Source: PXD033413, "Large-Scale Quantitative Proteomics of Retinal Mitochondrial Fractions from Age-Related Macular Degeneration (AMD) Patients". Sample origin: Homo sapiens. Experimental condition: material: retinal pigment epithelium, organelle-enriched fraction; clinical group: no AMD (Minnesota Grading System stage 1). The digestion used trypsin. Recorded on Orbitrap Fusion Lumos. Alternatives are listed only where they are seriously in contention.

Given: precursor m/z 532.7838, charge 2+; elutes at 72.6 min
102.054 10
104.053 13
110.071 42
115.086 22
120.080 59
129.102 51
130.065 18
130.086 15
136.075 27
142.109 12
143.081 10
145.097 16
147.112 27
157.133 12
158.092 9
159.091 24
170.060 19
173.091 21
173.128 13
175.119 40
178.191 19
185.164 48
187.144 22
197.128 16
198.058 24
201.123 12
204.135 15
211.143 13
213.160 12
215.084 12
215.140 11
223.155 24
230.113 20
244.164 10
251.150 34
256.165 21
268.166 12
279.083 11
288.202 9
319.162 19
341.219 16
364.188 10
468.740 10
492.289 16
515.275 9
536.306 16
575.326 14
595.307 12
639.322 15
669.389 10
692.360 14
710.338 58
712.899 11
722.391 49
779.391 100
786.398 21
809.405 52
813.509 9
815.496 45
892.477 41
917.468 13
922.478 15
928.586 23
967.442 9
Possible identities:
* AALVDYLDGK: high, 99%
Modifications: none
Chemical formula: C48H77N11O16
Calculated monoisotopic mass: 1063.5550 Da
Matched intensity: 24%
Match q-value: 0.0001
Protein match: Superkiller complex protein 3 (SKIC3, Q6PGP7)
Protein positions: 682-691
Observed mass: 1063.553 Da
Order taken from the database: Y6-L7
Annotated peaks: a(2) 115.09 | y(1)-18 129.10 | y(1)-17 130.09 | immonium Y 136.08 | b(2) 143.08 | y(1) 147.11 | y(2) 204.14 | b(3) 256.17 | y(3) 319.16 | y(5) 595.31 | y(6) 710.34 | y(7) 809.41 | y(8) 922.48